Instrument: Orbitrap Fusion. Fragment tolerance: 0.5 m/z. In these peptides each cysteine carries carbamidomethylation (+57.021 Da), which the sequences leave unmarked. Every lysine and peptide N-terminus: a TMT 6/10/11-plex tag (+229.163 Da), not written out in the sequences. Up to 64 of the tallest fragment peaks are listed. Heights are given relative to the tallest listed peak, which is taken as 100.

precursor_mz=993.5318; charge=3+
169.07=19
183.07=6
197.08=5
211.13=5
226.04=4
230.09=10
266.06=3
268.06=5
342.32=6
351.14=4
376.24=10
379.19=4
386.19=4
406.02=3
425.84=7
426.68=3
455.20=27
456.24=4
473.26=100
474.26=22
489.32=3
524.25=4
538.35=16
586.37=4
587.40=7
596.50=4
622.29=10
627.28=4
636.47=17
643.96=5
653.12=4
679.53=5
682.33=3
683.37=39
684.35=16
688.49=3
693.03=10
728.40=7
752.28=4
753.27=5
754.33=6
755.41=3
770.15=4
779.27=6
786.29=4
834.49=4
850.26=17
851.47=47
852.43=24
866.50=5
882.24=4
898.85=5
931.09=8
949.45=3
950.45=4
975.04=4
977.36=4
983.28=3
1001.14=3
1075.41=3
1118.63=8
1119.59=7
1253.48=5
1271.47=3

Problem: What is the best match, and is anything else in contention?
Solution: RS(+79.97)PEAPQPVIAM(+15.99)EEPAVPAPLPK (confidence 99%)

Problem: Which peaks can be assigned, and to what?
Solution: y1 = 376.24, b1 = 386.19, b2-98 or y2-18 = 455.20, y2 = 473.26, b7-98^2 = 489.32, b7^2 = 538.35, y3 = 586.37, b9-98^2 = 587.40, a3 = 622.29, b9^2 = 636.47, b10-98^2 = 643.96, b11-98^2 = 679.53, y4 = 683.37, y4 iso1 = 684.35, b10^2 = 693.03, b11^2 = 728.40, b5-98 = 752.28, y5 = 754.33, y5 iso1 = 755.41, b4 = 779.27, y6-17 = 834.49, b5 = 850.26, y6 = 851.47, y6 iso1 = 852.43, b13^2 = 866.50, y7 = 950.45, b7-98 = 977.36, b7 = 1075.41, y9 = 1118.63, y9 iso1 = 1119.59, b9 = 1271.47

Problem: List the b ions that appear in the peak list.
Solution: b1, b4, b5, b7, b9, b10, b11 and b13.

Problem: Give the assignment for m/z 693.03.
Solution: m/z 693.03 is b10^2: the first 10 residues (RSPEAPQPVI), charge 2+.

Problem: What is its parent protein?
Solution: Hematopoietic lineage cell-specific protein (HCLS1, P14317), residues 274 to 296.

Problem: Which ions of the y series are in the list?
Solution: y1, y2, y3, y4, y5, y6, y7 and y9.